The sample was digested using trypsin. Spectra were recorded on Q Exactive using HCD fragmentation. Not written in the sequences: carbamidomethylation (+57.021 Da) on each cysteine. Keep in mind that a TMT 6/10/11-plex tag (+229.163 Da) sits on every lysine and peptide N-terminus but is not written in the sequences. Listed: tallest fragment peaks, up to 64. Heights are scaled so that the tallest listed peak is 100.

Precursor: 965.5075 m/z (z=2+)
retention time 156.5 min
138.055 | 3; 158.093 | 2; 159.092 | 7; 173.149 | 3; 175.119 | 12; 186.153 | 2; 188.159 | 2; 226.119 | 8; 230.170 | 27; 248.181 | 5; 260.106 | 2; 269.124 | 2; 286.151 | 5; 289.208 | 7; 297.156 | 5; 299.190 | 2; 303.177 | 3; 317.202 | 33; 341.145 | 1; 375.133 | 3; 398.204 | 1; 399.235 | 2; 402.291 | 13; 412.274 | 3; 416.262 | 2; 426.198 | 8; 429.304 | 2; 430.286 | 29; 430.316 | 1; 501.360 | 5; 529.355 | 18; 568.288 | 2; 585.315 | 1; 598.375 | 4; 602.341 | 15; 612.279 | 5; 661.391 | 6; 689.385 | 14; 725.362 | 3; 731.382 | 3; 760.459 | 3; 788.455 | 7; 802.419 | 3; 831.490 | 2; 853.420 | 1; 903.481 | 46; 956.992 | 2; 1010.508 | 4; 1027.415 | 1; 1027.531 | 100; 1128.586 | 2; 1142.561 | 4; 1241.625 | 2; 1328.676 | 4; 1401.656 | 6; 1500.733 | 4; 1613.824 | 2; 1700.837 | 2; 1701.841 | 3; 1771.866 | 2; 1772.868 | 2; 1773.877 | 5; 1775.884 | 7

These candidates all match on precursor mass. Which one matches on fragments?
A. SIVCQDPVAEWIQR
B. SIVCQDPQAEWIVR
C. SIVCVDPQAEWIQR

SIVCVDPQAEWIQR, choice C.

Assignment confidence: high, 99%
Fragment matches: y1-NH3+ at 158.093 | W immonium at 159.092 | y1+ at 175.119 | int(PQ) at 226.119 | cleaved tag at 230.170 | int(VC) at 260.106 | y2-NH3+ at 286.151 | a1+ at 289.208 | int(PQA) at 297.156 | y2+ at 303.177 | b1+ at 317.202 | int(DPQ) at 341.145 | int(CVD) at 375.133 | y3-NH3+ at 399.235 | a2+ at 402.291 | b2-H2O+ at 412.274 | y3+ at 416.262 | int(PQAE) at 426.198 | b2+ at 430.286 | a3+ at 501.360 | b3+ at 529.355 | y4-NH3+ at 585.315 | y4+ at 602.341 | int(PQAEW) at 612.279 | a4+ at 661.391 | b4+ at 689.385 | int(PQAEWI) at 725.362 | y5+ at 731.382 | a5+ at 760.459 | b5+ at 788.455 | y6+ at 802.419 | b6+ at 903.481 | precursor-NH3++ at 956.992 | y8-NH3+ at 1010.508 | y8+ at 1027.531 | b8+ at 1128.586 | y9+ at 1142.561 | y10+ at 1241.625 | b10+ at 1328.676 | y11+ at 1401.656 | y12+ at 1500.733 | y13+ at 1613.824